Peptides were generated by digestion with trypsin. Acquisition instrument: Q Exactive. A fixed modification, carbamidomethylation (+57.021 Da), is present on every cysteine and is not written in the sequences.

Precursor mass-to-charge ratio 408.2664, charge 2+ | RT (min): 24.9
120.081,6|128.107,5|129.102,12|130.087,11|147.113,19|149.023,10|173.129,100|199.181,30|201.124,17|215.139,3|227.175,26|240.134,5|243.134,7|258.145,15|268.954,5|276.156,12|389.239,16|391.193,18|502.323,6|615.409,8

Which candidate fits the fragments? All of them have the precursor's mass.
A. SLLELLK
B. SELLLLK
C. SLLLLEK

Option C.

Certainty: secure
Identified fragments:
147.113	y1
276.156	y2
389.239	y3
502.323	y4
615.409	y5
201.124	b2
129.102	y1-H2O
130.087	y1-NH3
258.145	y2-H2O
173.129	a2
199.181	int. LL-CO
215.139	int. LE-CO
227.175	int. LL
243.134	int. LE